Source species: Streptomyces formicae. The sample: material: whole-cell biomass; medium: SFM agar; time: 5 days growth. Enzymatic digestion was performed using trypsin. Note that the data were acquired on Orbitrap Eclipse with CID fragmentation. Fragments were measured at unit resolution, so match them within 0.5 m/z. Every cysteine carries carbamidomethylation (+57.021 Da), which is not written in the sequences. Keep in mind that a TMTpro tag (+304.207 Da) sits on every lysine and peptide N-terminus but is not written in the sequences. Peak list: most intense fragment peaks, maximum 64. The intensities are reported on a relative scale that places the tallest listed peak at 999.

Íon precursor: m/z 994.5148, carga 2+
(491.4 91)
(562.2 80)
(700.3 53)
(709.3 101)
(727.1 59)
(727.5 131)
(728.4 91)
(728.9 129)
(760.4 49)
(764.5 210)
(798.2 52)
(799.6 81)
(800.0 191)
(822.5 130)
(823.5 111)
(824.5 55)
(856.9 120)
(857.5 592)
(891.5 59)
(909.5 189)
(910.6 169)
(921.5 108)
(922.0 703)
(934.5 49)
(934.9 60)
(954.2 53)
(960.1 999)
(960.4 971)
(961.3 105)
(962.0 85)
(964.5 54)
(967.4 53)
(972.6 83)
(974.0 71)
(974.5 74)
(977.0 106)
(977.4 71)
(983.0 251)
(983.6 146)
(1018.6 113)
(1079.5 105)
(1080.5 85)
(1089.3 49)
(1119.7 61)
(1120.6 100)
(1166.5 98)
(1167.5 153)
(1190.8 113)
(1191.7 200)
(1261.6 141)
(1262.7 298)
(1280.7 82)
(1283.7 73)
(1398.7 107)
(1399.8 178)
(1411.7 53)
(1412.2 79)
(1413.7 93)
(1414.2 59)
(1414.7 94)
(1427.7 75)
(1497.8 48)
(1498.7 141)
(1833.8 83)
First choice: WAFLSPLAAHGAADEQ
Probability: 0.99
Mods: only the fixed ones
Chemical formula: C85[13C]7H135N21[15N]2O26
Theoretical neutral mass: 1987.0124 Da
Error: +1.3 ppm
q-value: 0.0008
Cleavage: one end was not made by the enzyme
Order not shown by the fragments: P6-L7, G11-A13
Fragment matches: 491.4 = b1; 562.2 = b2; 709.3 = b3; 727.5 = y7; 798.2 = y8; 799.6 = b13++; 822.5 = b4; 856.9 = b14++; 891.5 = b5-H2O; 909.5 = b5; 921.5 = b15++; 964.5 = y10-H2O; 1079.5 = y11; 1080.5 = y11 13C; 1119.7 = b7; 1166.5 = y12; 1190.8 = b8; 1261.6 = b9 or y13-H2O; 1398.7 = b10; 1427.7 = a11; 1497.8 = y15